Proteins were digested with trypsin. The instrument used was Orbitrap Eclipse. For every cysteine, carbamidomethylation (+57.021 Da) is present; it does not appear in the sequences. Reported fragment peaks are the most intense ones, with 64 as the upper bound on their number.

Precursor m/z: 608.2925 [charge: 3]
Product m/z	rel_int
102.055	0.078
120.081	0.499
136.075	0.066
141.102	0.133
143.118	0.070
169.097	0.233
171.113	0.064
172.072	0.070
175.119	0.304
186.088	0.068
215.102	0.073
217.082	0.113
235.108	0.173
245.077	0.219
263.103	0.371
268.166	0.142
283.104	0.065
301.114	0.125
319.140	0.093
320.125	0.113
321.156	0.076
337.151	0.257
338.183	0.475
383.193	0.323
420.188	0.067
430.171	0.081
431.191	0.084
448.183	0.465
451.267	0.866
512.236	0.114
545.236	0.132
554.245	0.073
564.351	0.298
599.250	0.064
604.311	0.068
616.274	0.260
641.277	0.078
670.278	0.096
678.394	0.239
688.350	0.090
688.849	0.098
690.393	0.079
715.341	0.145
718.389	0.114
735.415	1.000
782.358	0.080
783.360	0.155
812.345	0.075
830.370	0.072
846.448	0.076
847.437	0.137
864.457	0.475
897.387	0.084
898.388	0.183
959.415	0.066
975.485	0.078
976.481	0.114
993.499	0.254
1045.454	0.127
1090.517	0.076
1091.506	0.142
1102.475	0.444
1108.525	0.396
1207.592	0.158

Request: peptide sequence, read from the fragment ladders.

The neutral mass calculated from the precursor m/z 608.2925 and charge 3+ is 1821.856 Da.

y series (read from the C-terminus; start 19.018, water plus a proton):
y1 175.119: +156.101 = R
y2 338.183: +163.064 = Y
y3 451.267: +113.084 = L/I
y4 564.351: +113.084 = L/I
y5 678.394: +114.043 = N
y6 735.415: +57.021 = G
y7 864.457: +129.042 = E
y8 993.499: +129.042 = E
y9 1108.525: +115.026 = D
y10 1207.592: +99.067 = V
From the end of the y ladder to the whole peptide (MH+): 615.27 = a stretch of undetermined residues

Reading the b ions from the N-terminus, with a proton (1.007) as the start:
b2 263.103: +262.096 = a gap that could be D + F, or M + M
b3 320.125: +57.022 = G
b4 448.183: +128.058 = Q
b5 545.236: +97.053 = P
b6 616.274: +71.038 = A
b7 715.341: +99.067 = V
b8 830.370: +115.029 = D
b9 959.415: +129.045 = E

These steps get as far as [262.096 Da]GQPAVDEEGNLLYR, leaving the gaps open. L = Leu or Ile.

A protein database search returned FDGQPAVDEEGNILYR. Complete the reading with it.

262.096 Da is FD, whose residues add up to 262.095.
The peptide's calculated mass is 1821.853 Da.

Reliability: very strong, 99%
Peak assignments:
* 175.119 = y1 +R
* 338.183 = y2 +Y
* 451.267 = y3 +L
* 564.351 = y4 +I
* 678.394 = y5 +N
* 735.415 = y6 +G
* 864.457 = y7 +E
* 993.499 = y8 +E
* 1108.525 = y9 +D
* 1207.592 = y10 +V
* 688.350 = y12++ +PA
* 263.103 = b2 +FD
* 320.125 = b3 +G
* 448.183 = b4 +Q
* 545.236 = b5 +P
* 616.274 = b6 +A
* 715.341 = b7 +V
* 830.370 = b8 +D
* 959.415 = b9 +E
* 321.156 = y2-NH3
* 718.389 = y6-NH3
* 846.448 = y7-H2O
* 847.437 = y7-NH3
* 975.485 = y8-H2O
* 976.481 = y8-NH3
* 1090.517 = y9-H2O
* 1091.506 = y9-NH3
* 430.171 = b4-H2O
* 599.250 = b6-NH3
* 235.108 = a2
* 420.188 = a4
* 141.102 = internal PA-CO
* 143.118 = internal AV-CO
* 169.097 = internal PA
* 171.113 = internal AV
* 172.072 = internal GN
* 186.088 = internal GQ
* 215.102 = internal VD
* 217.082 = internal DE-CO
* 245.077 = internal DE
* 268.166 = internal PAV
* 301.114 = internal DGQ
* 383.193 = internal PAVD
* 512.236 = internal PAVDE
* 641.277 = internal PAVDEE
* 102.055 = immonium E
* 120.081 = immonium F
* 136.075 = immonium Y
* 688.849 = y12++ isotope